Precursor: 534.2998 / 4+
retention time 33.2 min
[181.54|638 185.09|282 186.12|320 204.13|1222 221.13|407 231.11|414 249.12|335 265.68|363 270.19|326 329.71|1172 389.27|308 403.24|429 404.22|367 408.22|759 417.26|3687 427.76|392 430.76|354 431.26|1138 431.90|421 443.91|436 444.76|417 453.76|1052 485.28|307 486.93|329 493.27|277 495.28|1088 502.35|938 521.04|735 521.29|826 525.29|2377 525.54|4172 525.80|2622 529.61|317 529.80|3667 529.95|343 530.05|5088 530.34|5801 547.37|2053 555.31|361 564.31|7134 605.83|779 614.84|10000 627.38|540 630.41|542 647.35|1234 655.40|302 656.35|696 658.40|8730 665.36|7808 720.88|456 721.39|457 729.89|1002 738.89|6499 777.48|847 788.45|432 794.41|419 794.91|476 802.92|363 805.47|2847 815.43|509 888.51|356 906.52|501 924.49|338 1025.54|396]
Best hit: RLFLQFTTGTDRAPVGGLGK
Assignment confidence: 0.99
Other possibilities: none
Modified residues: none
Monoisotopic mass: 2133.1695 Da
Error: +0.3 ppm
Intensity explained: 80%
Backbone bonds with an ion: 13 of 19
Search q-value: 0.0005
Organism: Homo sapiens
Observed mass: 2133.170 Da
Order taken from the database: R1-L2, G9-T10, R12-A13, G16-L18, G19-K20
Fragment annotation:
614.84	y_13^2+
658.40	b_5
665.36	y_14^2+
564.31	y_12^2+
738.89	y_15^2+
530.34	b_4
530.05	p-NH3^4+
417.26	b_3
529.80	p-H2O^4+
805.47	b_6
204.13	y_2
329.71	b_5^2+
431.26	y_5
495.28	b_8-H2O^2+
453.76	b_7^2+
729.89	y_15-H2O^2+
502.35	a_4
777.48	a_6
605.83	y_13-H2O^2+
656.35	y_14-H2O^2+
630.41	a_5
627.38	y_7
906.52	b_7
794.91	b_14-NH3^2+ 13C
443.91	y_14^3+
788.45	b_6-NH3
403.24	b_6^2+
794.41	b_14-NH3^2+
444.76	b_7-H2O^2+
231.11	internal FT-H2O
221.13	internal FT-CO
427.76	y_9^2+
265.68	b_4^2+
802.92	b_14^2+
555.31	y_12-H2O^2+
888.51	b_7-H2O
924.49	y_18-NH3^2+
249.12	internal FT
270.19	b_2
186.12	y_2-H2O
389.27	a_3
485.28	y_10^2+

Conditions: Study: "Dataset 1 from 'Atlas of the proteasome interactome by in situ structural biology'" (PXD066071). The sample material stems from Homo sapiens. Recorded for this sample: treatment: in situ SDA crosslinking with UV; fraction: SEC fraction 7. Proteins were cut into peptides with trypsin. Instrument for these spectra: Orbitrap Eclipse.